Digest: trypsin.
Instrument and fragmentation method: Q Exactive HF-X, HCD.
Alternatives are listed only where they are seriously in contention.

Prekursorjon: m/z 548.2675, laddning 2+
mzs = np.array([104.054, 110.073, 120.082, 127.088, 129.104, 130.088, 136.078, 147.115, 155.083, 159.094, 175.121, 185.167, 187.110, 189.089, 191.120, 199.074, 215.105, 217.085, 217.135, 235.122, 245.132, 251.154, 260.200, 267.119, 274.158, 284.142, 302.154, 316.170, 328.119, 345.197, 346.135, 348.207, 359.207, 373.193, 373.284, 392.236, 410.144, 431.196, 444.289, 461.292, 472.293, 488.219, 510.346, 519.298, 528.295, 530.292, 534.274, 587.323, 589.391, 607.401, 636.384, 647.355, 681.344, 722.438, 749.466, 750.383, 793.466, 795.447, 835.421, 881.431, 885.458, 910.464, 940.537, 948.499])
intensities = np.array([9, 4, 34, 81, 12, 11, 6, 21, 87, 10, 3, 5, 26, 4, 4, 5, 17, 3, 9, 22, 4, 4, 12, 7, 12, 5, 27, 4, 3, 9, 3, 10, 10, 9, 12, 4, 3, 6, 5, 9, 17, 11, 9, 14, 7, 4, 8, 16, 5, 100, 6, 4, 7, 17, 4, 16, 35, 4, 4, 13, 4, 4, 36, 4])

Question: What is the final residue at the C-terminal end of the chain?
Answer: That is arginine (R).

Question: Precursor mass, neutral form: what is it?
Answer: Subtract 1.00728 from the m/z and multiply the result by 2: 1094.520 Da.

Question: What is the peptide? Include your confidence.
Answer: DVMYDIPSR (99%)

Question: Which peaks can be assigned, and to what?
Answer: {"a2": 187.11, "b2": 215.11, "y4": 472.29, "y5": 587.32, "y6": 750.38, "y7": 881.43, "y3": 359.21, "imm M": 104.05, "imm Y": 136.08, "y1": 175.12}

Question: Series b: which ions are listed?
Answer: b2.

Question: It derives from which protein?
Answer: ATP-dependent Clp protease ATP-binding subunit ClpX (clpX, A0AB35FYZ7, Leuconostoc gelidum), residues 383 to 391; number of other genes with the same peptide: 1.

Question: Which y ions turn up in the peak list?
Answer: y1, y3, y4, y5, y6 and y7.

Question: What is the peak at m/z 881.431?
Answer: What appears at m/z 881.431 is y7, namely the last 7 residues (MYDIPSR), charge 1+.